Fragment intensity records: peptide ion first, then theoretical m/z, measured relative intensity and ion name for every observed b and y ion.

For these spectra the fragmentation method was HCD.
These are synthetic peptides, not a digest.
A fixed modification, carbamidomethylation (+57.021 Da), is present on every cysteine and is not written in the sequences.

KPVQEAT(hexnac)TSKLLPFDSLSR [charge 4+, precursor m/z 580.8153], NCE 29
226.155  30 b2; 262.151  40 y2; 325.223  20 b3; 375.235  30 y3;
411.211  210 y7^2; 462.267  120 y4; 467.753  40 y8^2; 577.294  110 y5;
582.325  30 b5; 588.343  20 y10^2; 631.859  20 y11^2; 653.362  20 b6;
682.383  10 y12^2; 724.362  50 y6; 821.415  999 y7; 872.480  20 b14^2;
934.499  200 y8; 1047.583  110 y9

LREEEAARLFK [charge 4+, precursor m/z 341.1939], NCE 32
147.113  999 y1; 270.192  999 b2; 282.187  48 y4^2; 294.181  452 y2;
317.705  452 y5^2; 353.224  833 y6^2; 399.235  571 b3; 407.265  119 y3;
416.895  166 y10^3; 417.745  95 y7^2; 478.251  262 b8^2; 482.267  238 y8^2;
528.278  738 b4; 563.366  238 y4; 634.404  547 y5; 657.320  143 b5;
705.441  333 y6; 834.483  95 y7

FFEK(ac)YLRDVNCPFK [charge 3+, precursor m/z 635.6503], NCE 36
147.113  450 y1; 294.181  310 y2; 295.144  250 b2; 391.234  999 y3;
518.256  20 y8^2; 551.265  280 y4; 574.798  70 y9^2; 594.292  20 b4;
656.329  250 y10^2; 665.308  130 y5; 741.382  450 y11^2; 764.376  120 y6;
805.903  929 y12^2; 879.438  619 y13^2; 1148.588  90 y9; 1311.651  100 y10

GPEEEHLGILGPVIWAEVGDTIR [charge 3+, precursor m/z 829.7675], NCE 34
155.081  130 b2; 175.119  280 y1; 288.203  80 y2; 389.251  240 y3;
504.278  130 y4; 561.299  440 y5; 566.785  90 b11^2; 615.312  120 b12^2;
660.367  380 y6; 664.846  170 b13^2; 789.410  569 y7; 792.352  130 b7;
814.428  70 b15^2; 849.374  170 b8; 860.447  939 y8; 962.458  320 b9;
1046.526  999 y9; 1075.542  320 b10; 1132.563  440 b11; 1159.611  370 y10;
1258.679  80 y11; 1328.684  230 b13; 1355.732  50 y12; 1441.769  150 b14

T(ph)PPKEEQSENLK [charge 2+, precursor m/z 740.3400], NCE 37
147.113  420 y1; 260.197  320 y2; 374.240  290 y3; 503.282  70 y4;
552.780  110 y9^2; 590.314  220 y5; 601.307  460 y10^2; 649.833  999 y11^2;
718.373  180 y6; 847.416  310 y7; 976.458  679 y8; 1104.553  709 y9;
1201.606  949 y10; 1298.659  60 y11

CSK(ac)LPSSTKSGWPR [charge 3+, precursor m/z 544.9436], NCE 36
175.119  100 y1; 248.070  30 b2; 258.140  200 y4^2; 272.172  110 y2;
365.703  30 y6^2; 416.227  30 y7^2; 418.175  320 b3; 458.251  30 y3;
459.743  110 y8^2; 503.259  230 y9^2; 515.273  190 y4; 531.260  110 b4;
551.786  999 y10^2; 602.305  639 y5; 608.328  190 y11^2; 730.399  230 y6;
831.447  140 y7; 918.479  200 y8; 1005.511  260 y9; 1102.564  539 y10;
1215.648  30 y11

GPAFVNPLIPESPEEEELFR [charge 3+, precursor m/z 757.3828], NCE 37
155.081  696 b2; 175.119  348 y1; 226.119  590 b3; 322.187  303 y2;
373.187  182 b4; 435.271  227 y3; 472.255  182 b5; 524.751  227 y8^2;
564.314  288 y4; 586.298  454 b6; 683.351  91 b7; 693.357  379 y5;
796.435  91 b8; 822.399  590 y6; 951.442  379 y7; 1048.495  242 y8;
1135.527  151 y9; 1361.622  999 y11; 1474.706  106 y12

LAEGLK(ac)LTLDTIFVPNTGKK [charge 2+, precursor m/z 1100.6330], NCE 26
185.128  10 b2; 332.229  20 y3; 371.193  80 b4; 433.277  20 y4;
484.277  60 b5; 547.320  50 y5; 644.373  999 y6; 654.382  190 b6;
743.441  170 y7; 767.466  160 b7; 858.998  110 y15^2; 868.514  50 b8;
890.509  210 y8; 915.540  50 y16^2; 944.051  100 y17^2; 981.598  50 b9;
1003.594  70 y9; 1008.572  170 y18^2; 1044.091  60 y19^2; 1096.625  70 b10;
1104.641  190 y10; 1197.672  50 b11; 1219.668  230 y11; 1310.757  20 b12;
1332.752  160 y12; 1433.800  390 y13; 1457.825  60 b13; 1546.884  240 y14;
1556.893  60 b14; 1716.990  100 y15

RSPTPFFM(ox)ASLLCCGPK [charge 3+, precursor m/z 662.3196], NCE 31
147.113  70 y1; 244.140  20 b2; 244.166  90 y2; 270.150  100 b5^2;
301.187  170 y3; 311.128  30 y5^2; 343.685  110 b6^2; 367.670  70 y6^2;
417.219  220 b7^2; 442.241  470 b4; 461.218  220 y4; 490.737  400 b8^2;
526.255  110 b9^2; 569.771  70 b10^2; 576.764  30 y10^2; 621.248  609 y5;
626.313  30 b11^2; 650.298  30 y11^2; 686.362  999 b6; 734.332  799 y6;
833.430  649 b7; 847.416  400 y7; 934.448  639 y8; 980.466  110 b8;
1005.486  599 y9; 1051.503  50 b9; 1138.535  60 b10; 1152.521  110 y10;
1251.619  30 b11; 1299.589  20 y11

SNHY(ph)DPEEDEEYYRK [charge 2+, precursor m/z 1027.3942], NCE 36
339.141  519 b3; 582.171  100 b4; 629.341  100 y4; 697.198  490 b5;
887.426  330 y6; 1002.453  90 y7; 1131.495  80 y8; 1357.591  999 y10;
1472.618  80 y11

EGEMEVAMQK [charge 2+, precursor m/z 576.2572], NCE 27
147.113  190 y1; 187.071  100 b2; 275.171  240 y2; 316.114  200 b3;
406.212  330 y3; 418.704  150 y7^2; 477.249  839 y4; 576.317  999 y5;
705.360  719 y6; 746.303  30 b7; 836.400  509 y7; 965.443  100 y8;
1022.465  80 y9

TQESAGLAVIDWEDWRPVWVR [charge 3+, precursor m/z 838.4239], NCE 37
175.119  380 y1; 230.114  639 b2; 274.187  40 y2; 359.156  100 b3;
406.748  30 y6^2; 460.267  70 y3; 499.788  999 y7^2; 557.301  90 y8^2;
656.388  280 y5; 714.862  779 y10^2; 772.376  30 y11^2; 828.918  110 y12^2;
878.452  90 y13^2; 913.970  250 y14^2; 970.520  40 b10; 998.568  290 y7;
999.023  220 y16^2; 1034.542  130 y17^2; 1078.058  210 y18^2; 1142.579  220 y19^2;
1543.744  30 y11